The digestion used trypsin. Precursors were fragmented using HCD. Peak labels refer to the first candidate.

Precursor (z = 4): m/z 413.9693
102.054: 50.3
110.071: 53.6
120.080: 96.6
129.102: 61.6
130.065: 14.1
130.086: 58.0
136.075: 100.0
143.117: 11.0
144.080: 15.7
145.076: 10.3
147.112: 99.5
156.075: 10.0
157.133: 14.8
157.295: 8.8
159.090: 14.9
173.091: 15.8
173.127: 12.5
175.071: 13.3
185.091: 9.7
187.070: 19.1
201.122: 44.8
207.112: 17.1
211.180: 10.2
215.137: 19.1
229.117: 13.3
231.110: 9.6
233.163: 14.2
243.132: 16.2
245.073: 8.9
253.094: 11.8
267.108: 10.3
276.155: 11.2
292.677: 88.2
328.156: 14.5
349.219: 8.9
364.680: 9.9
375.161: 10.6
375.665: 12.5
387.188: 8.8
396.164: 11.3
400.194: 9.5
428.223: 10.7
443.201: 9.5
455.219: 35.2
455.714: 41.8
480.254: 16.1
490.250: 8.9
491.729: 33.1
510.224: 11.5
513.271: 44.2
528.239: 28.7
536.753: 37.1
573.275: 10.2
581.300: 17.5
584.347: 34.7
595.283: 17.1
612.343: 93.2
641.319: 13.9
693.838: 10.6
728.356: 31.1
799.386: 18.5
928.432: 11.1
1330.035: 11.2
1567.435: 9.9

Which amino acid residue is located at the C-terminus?
Lysine, written K.

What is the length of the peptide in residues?
Its length is 15 residues.

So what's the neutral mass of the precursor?
1651.848 Da, the result of (m/z minus 1.00728) times 4.

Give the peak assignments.
102.05 (immonium E), 110.07 (immonium H), 129.10 (y1-H2O), 130.07 (y2-NH3²⁺), 130.09 (y1-NH3), 147.11 (y1), 157.13 (a2), 207.11 (y3²⁺), 276.16 (y2), 364.68 (y6²⁺), 387.19 (internal ASIN[Deamidated]), 400.19 (y7²⁺), 428.22 (internal RDGV), 455.71 (y8-H2O²⁺), 490.25 (y13³⁺), 510.22 (y4-H2O), 513.27 (b5), 528.24 (y4), 584.35 (a6), 612.34 (b6), 641.32 (y5), 728.36 (y6), 799.39 (y7), 928.43 (y8)

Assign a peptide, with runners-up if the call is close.
AIRDGVIEASIN[Deamidated]HEK [99%]

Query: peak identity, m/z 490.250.
The annotation at m/z 490.250 is y13³⁺, which stands for the last 13 residues (RDGVIEASINHEK), charge 3+.

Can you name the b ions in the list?
b5 and b6.

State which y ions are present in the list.
y1, y2, y3, y4, y5, y6, y7, y8 and y13.

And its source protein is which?
26S proteasome non-ATPase regulatory subunit 3 (PSMD3, O43242), residues 441 to 455.